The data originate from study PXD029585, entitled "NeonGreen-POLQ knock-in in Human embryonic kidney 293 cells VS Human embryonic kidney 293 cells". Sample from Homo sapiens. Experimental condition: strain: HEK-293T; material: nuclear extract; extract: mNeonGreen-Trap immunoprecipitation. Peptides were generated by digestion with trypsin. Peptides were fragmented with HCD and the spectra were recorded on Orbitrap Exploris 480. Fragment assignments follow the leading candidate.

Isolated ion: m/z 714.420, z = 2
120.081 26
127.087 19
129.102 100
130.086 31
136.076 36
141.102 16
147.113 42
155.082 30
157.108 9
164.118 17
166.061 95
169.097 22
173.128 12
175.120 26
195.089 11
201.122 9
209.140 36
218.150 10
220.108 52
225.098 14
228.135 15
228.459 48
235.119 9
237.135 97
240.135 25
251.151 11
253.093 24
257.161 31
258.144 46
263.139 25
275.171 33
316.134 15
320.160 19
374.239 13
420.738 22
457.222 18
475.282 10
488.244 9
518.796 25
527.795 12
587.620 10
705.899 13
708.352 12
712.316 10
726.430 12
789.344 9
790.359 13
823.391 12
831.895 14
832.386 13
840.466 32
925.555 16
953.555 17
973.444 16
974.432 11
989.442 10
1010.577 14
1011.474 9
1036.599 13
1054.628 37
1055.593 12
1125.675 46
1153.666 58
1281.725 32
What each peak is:
  147.113 y1 +K
  275.171 y2 +Q
  374.239 y3 +V
  475.282 y4 +T
  726.430 b6
  840.466 b7 +N
  420.738 b7++
  953.555 b8 +I
  527.795 b9++ +T
  1153.666 b10 +V
  1281.725 b11 +Q
  129.102 y1-H2O
  130.086 y1-NH3
  257.161 y2-H2O
  258.144 y2-NH3
  1036.599 b9-H2O
  518.796 b9-H2O++
  925.555 a8
  1125.675 a10
  705.899 prec-NH3++
Peptide call: LTQRQVNITVQK
Posterior probability: 99%
Alternatives: none in contention
Modifications: none | Monoisotopic mass: 1426.8256 Da | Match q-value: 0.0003 | Taxon: Homo sapiens | Observed mass: 1426.825 Da | Order not shown by the fragments: L1-V6